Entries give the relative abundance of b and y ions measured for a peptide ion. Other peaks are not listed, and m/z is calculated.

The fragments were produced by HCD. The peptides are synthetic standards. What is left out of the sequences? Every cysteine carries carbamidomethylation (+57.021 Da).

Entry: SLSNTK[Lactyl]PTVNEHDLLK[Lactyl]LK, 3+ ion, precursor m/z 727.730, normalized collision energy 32
(1678.937, 2) = y13, (1478.821, 240) = y12, (1381.769, 21) = y11, (1280.721, 46) = y10, (1181.652, 111) = y9, (1067.609, 40) = y8, (1000.531, 12) = b9, (991.034, 100) = y16++,
(961.497, 1) = b16++, (947.518, 30) = y15++, (938.567, 134) = y7, (901.463, 17) = b8, (890.496, 56) = y14++, (861.439, 8) = b15++, (839.972, 180) = y13++, (801.508, 91) = y6,
(800.415, 10) = b7, (748.355, 2) = b13++, (739.914, 999) = y12++, (703.362, 24) = b6, (691.388, 79) = y11++, (686.481, 60) = y5, (640.864, 90) = y10++, (591.330, 54) = y9++,
(573.397, 40) = y4, (503.246, 106) = b5, (500.769, 18) = b9++, (469.787, 29) = y7++, (460.313, 137) = y3, (401.258, 7) = y6++, (288.155, 144) = b3, (260.197, 142) = y2,
(201.123, 561) = b2, (147.113, 109) = y1

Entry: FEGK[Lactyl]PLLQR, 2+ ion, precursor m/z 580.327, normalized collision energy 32
(1012.579, 69) = y8, (985.535, 2) = b8, (883.536, 372) = y7, (826.515, 32) = y6, (744.393, 3) = b6, (631.309, 2) = b5, (626.398, 999) = y5, (534.256, 58) = b4,
(529.346, 37) = y4, (493.271, 2) = b8++, (416.262, 43) = y3, (413.761, 8) = y6++, (334.140, 39) = b3, (313.703, 55) = y5++, (303.178, 21) = y2, (277.118, 169) = b2,
(175.119, 92) = y1

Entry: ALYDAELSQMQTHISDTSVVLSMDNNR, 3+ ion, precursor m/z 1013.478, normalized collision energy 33
(1788.854, 120) = y16, (1688.795, 161) = b15, (1687.807, 171) = y15, (1550.748, 246) = y14, (1437.664, 795) = y13, (1427.653, 126) = y25++, (1351.620, 90) = b12, (1350.632, 193) = y12,
(1346.121, 139) = y24++, (1288.608, 129) = y23++, (1253.089, 113) = y22++, (1235.605, 384) = y11, (1188.568, 190) = y21++, (1134.557, 199) = y10, (1132.026, 383) = y20++, (1088.510, 31) = y19++,
(1047.525, 227) = y9, (1024.480, 148) = y18++, (948.457, 881) = y8, (894.931, 51) = y16++, (863.415, 58) = b8, (849.388, 824) = y7, (844.901, 90) = b15++, (844.407, 123) = y15++,
(776.383, 85) = b7, (736.304, 999) = y6, (663.298, 183) = b6, (649.272, 299) = y5, (534.256, 98) = b5, (518.232, 176) = y4, (463.219, 156) = b4, (403.205, 539) = y3,
(348.192, 104) = b3, (289.162, 72) = y2, (185.128, 475) = b2, (175.119, 299) = y1